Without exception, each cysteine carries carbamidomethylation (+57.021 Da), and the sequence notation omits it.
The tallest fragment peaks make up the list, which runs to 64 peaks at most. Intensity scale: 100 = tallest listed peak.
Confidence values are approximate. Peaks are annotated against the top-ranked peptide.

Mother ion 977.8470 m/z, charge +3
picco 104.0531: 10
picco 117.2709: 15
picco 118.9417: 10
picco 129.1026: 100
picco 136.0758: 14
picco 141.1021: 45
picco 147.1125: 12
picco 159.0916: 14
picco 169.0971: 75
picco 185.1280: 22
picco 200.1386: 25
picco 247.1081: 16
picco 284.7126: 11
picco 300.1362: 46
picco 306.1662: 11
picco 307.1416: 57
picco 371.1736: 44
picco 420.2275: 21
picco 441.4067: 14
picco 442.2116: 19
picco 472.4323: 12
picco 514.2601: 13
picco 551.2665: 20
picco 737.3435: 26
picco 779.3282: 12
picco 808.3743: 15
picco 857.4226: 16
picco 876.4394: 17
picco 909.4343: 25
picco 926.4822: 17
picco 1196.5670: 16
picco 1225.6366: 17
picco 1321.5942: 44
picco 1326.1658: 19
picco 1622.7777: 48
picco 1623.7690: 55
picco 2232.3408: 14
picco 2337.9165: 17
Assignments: 147.1125 y1 +K, 307.1416 y2 +C, 420.2275 y3 +L, 551.2665 y4 +M, 737.3435 y5 +W, 808.3743 y6 +A, 909.4343 y7 +T, 1196.5670 y10 +TSV, 1622.7777 y14, 185.1280 b2 +IA, 129.1026 y1-H2O, 300.1362 internal-PAM, 371.1736 internal-APAM, 442.2116 internal-PAMAA, 104.0531 imm(M), 159.0916 imm(W), 1623.7690 y14 iso1
Match: IAPAMAAGNTVIAKPSELTSVTAWMLCK (confidence 90%)
Formula: C129H215N33O38S3
Theoretical neutral mass: 2930.5068 Da
Mass error: +4.2 ppm
Share of listed intensity explained: 56%
Cleavages seen: 10 of 27
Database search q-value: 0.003
Protein: 2-aminomuconic semialdehyde dehydrogenase (ALDH8A1, Q9H2A2)
Residues the ladder does not order: I1-A2, P3-K14, P15-L18, T19-V21

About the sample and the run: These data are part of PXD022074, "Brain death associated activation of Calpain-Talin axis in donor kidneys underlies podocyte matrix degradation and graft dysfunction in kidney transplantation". organism=Homo sapiens. The sample: run type: fraction series; material: kidney cortex biopsy, pooled; fraction: gel slice 13. Enzyme used for proteolysis: trypsin. Acquisition was done on Q Exactive HF.